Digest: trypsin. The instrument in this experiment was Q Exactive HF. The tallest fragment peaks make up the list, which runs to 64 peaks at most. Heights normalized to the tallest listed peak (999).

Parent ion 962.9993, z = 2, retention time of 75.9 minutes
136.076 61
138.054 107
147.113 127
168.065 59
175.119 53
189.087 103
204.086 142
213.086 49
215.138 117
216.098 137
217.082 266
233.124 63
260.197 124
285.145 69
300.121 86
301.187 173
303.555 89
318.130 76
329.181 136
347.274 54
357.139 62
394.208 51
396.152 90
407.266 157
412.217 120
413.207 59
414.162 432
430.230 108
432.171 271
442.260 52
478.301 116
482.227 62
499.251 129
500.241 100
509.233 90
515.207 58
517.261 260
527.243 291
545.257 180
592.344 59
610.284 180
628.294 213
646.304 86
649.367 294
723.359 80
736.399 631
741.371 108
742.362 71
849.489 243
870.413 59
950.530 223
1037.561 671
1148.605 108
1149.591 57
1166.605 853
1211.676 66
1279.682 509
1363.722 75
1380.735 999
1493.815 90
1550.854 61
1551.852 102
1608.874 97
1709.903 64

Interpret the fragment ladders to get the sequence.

A precursor at m/z 962.9993 with charge 2+ means a neutral mass of 1923.984 Da.

y series, C-terminal residue first, counted from water plus a proton (19.018):
y1 147.113: +128.095 = K
y2 260.197: +113.084 = L/I
y3 407.266: +147.069 = F
y4 478.301: +71.035 = A
y5 592.344: +114.043 = N
y6 649.367: +57.023 = G
y7 736.399: +87.032 = S
y8 849.489: +113.090 = L/I
y9 950.530: +101.041 = T
y10 1037.561: +87.031 = S
y11 1166.605: +129.044 = E
y12 1279.682: +113.077 = L/I
y13 1380.735: +101.053 = T
y14 1493.815: +113.080 = L/I
y15 1550.854: +57.039 = G
Last y -> MH+ (whole peptide): 374.14 = an unassigned stretch

The b series is read from the N-terminus and starts from a proton (1.007):
b2 217.082: +216.075 = possibly D + T, or E + S
b3 318.130: +101.048 = T
b ion 432.171: +114.041 = a mass that would fit N, or G + G
b ion 545.257: +113.086 = L/I
b ion 646.304: +101.047 = T

Between the cleavages of b 318.130 and y 1550.854, by the precursor mass: 57.01 = G

The steps fix <gap 216.075>TGGLTLESTLSGNAFLK, where a mass stands for residues that they leave open. I and L are not distinguished.

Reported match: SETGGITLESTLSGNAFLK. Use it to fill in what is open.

- SE: calculated 216.075, observed 216.075
Its calculated mass is 1923.979 Da, and the precursor gives 1923.984.

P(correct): 0.99
Annotation: 147.113 y1; 260.197 y2; 407.266 y3; 478.301 y4; 592.344 y5; 649.367 y6; 736.399 y7; 849.489 y8; 950.530 y9; 1037.561 y10; 1166.605 y11; 1279.682 y12; 1380.735 y13; 1493.815 y14; 1550.854 y15; 217.082 b2; 318.130 b3; 432.171 b5; 545.257 b6; 646.304 b7; 1363.722 y13-NH3; 300.121 b3-H2O; 357.139 b4-H2O; 414.162 b5-H2O; 527.243 b6-H2O; 628.294 b7-H2O; 741.371 b8-H2O; 870.413 b9-H2O; 189.087 a2; 517.261 a6; 215.138 int. IT; 216.098 int. TGG; 329.181 int. TGGI; 1551.852 y15 isotope